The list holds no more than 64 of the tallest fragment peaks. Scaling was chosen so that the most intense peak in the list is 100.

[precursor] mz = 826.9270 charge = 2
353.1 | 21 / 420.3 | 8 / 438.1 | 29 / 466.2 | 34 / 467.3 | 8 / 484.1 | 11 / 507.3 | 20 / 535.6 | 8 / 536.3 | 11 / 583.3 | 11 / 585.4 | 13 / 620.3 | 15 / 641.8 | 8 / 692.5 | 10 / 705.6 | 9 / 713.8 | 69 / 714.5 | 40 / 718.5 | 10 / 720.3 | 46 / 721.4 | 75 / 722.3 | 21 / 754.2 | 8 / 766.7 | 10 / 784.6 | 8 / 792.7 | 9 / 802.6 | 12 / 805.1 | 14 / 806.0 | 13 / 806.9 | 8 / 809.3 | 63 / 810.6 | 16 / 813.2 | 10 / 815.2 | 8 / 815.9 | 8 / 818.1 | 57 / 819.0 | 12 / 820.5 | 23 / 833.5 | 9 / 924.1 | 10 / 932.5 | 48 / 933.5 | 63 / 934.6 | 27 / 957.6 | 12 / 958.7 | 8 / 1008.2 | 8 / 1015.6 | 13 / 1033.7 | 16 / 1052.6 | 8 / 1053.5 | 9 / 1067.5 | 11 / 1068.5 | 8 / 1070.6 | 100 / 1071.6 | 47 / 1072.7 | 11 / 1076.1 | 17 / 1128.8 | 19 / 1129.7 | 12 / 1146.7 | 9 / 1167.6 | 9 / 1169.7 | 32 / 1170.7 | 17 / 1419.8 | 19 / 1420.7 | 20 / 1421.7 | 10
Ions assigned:
ion	m/z
b4-H2O+	353.1
y4+	420.3
b5-H2O+	466.2
b5+	484.1
y5+	507.3
y10++	535.6
b6+	583.3
y11++	585.4
y6+	620.3
y12++	641.8
y14++	713.8
b7+	720.3
y7+	721.4
y7+ isotope	722.3
b15++	754.2
precursor-H2O++	818.1
y8+	820.5
b8+	833.5
b9+	932.5
y9+	933.5
y9+ isotope	934.6
b10-H2O+	1015.6
y10-H2O+	1052.6
y10-NH3+	1053.5
y10+	1070.6
y10+ isotope	1071.6
b11+	1146.7
y11+	1169.7
y11+ isotope	1170.7
b14+	1419.8
b14+ isotope	1420.7
Putative IDs:
- (pyro)-QDGSIVHLVTISGESK (confidence 99%)
Monoisotopic mass: 1651.8417 Da
Explained intensity: 65%
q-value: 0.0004
Order not shown by the fragments: Q1-D2, G3-S4, G13-E14

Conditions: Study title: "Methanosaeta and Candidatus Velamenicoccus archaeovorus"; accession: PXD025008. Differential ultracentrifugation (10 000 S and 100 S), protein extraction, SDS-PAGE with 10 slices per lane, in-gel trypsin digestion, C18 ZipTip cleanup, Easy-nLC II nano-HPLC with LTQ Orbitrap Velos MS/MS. Enzyme: trypsin. Spectra were acquired by CID fragmentation; the instrument was LTQ Orbitrap Velos. Fragment masses are of low resolution, good to about 0.5 m/z.